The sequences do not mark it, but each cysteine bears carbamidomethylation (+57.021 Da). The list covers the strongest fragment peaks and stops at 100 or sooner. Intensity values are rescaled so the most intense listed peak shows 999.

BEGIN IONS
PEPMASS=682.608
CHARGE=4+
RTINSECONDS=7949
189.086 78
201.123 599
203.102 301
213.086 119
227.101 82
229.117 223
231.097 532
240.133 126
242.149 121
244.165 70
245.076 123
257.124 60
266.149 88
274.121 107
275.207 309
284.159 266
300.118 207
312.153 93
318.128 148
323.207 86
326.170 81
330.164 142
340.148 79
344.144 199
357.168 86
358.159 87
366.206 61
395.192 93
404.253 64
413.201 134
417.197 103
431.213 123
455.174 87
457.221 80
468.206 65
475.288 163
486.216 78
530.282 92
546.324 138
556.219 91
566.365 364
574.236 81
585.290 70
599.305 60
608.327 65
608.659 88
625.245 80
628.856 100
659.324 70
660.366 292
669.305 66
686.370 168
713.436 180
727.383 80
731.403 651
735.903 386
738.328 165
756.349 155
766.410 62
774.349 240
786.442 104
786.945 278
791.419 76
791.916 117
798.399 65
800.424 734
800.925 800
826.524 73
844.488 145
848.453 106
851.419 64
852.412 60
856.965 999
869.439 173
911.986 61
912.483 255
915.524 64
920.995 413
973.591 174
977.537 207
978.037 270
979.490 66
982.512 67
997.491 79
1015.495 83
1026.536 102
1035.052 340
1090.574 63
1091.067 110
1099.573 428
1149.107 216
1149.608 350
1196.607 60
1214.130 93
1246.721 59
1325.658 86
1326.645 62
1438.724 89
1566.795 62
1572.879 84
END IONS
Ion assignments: {"275.21": "y2 +KK", "404.25": "y3 +E", "475.29": "y4 +A", "546.32": "y5 +A", "660.37": "y6 +N", "731.40": "y7 +A", "366.21": "y7++", "844.49": "y8 +I", "915.52": "y9 +A", "628.86": "y12++ +RAN", "686.37": "y13++ +D", "735.90": "y14++ +V", "800.42": "y15++ +E", "856.97": "y16++ +L", "921.00": "y17++ +Q", "977.54": "y18++ +L", "1035.05": "y19++ +D", "1099.57": "y20++ +E", "1149.11": "y21++ +V", "766.41": "y21+++", "201.12": "b2 +LS", "431.21": "b4 +TE", "530.28": "b5 +V", "659.32": "b6 +E", "774.35": "b7 +D", "1015.50": "b9 +LQ", "791.42": "y15-H2O++", "791.92": "y15-NH3++", "848.45": "y16-NH3++", "911.99": "y17-H2O++", "912.48": "y17-NH3++", "1026.54": "y19-NH3++", "1090.57": "y20-H2O++", "1091.07": "y20-NH3++", "284.16": "b3-H2O", "413.20": "b4-H2O", "997.49": "b9-H2O", "189.09": "internal ST", "203.10": "internal TE-CO", "213.09": "internal TE-H2O", "229.12": "internal EV", "231.10": "internal TE", "242.15": "internal LQ", "245.08": "internal ED", "257.12": "internal ANA", "300.12": "internal STE-H2O", "312.15": "internal TEV-H2O", "318.13": "internal STE", "330.16": "internal TEV", "340.15": "internal EVE-H2O", "344.14": "internal VED", "358.16": "internal EVE", "417.20": "internal STEV", "486.22": "internal EDLQ", "800.93": "y15++ 13C", "978.04": "y18++ 13C", "1149.61": "y21++ 13C"}
Peptide: LSTEVEDLQLEVDRANAIANAAEKK (secure, 99%)
Chemical formula: C115H195N33O43
Matched intensity: 75%
Bonds covered: 19 of 24
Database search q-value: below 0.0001
Neutral mass: 2726.403 Da

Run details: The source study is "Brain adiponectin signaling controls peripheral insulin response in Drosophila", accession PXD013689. Biological source: Drosophila melanogaster. Co-immunoprecipitation mass spectrometry was used to find endogenous interactors of the Drosophila adiponectin receptor (AdipoR). Myc-tagged AdipoR was pulled down with anti-Myc beads from larvae that express it ubiquitously. Wild-type larvae and larvae expressing an unrelated Myc-tagged seven-pass membrane protein (Smo-myc) served as negative controls, and co-expression with human adiponectin served as a positive control, each in triplicate. Experimental condition: material: whole larvae lysate; extract: anti-Myc immunoprecipitation. Peptides were produced with trypsin as the protease. Spectrometer: Q Exactive.